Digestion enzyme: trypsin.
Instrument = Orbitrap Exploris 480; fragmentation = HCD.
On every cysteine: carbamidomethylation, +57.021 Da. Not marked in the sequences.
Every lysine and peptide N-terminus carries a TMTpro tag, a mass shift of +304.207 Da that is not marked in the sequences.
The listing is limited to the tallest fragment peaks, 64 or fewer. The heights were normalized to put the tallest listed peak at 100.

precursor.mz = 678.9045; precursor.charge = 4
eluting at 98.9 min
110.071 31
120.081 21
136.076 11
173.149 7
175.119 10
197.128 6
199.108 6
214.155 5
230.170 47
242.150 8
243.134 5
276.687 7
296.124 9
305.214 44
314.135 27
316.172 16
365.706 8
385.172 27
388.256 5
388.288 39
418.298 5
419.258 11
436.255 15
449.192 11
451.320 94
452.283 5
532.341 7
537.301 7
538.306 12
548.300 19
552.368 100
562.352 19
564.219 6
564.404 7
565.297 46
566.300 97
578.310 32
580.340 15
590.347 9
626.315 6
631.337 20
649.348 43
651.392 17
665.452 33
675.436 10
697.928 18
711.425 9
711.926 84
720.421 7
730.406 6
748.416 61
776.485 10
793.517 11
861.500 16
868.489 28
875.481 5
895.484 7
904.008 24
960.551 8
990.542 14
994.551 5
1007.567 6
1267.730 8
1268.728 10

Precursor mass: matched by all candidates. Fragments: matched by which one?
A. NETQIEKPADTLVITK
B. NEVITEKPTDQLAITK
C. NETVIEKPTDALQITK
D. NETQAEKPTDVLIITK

Select C (NETVIEKPTDALQITK). Ion matches (b and y): 7 for A, 10 for B, 15 for C and 7 for D.

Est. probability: 0.99
Fragment assignments:
- 552.37: y2
- 451.32: y1
- 711.93: b7^2+
- 748.42: b4
- 305.21: whole tag
- 649.35: b3
- 665.45: y3
- 868.49: b10^2+
- 385.17: int. PTDA
- 314.14: int. PTD
- 904.01: b11^2+
- 631.34: b3-18
- 562.35: int. EK
- 548.30: b2
- 861.50: b5
- 990.54: b6
- 419.26: b1
- 793.52: y4
- 675.44: int. IEK
- 776.49: y4-17
- 296.12: int. PTD-18
- 242.15: int. LQ
- 960.55: b12^2+
- 276.69: y2^2+
- 720.42: a4
- 730.41: b4-18
- 199.11: int. PT
- 626.32: int. PTDALQ
- 388.26: y4-18^2+
- 214.16: int. LQ-28
- 243.13: int. IE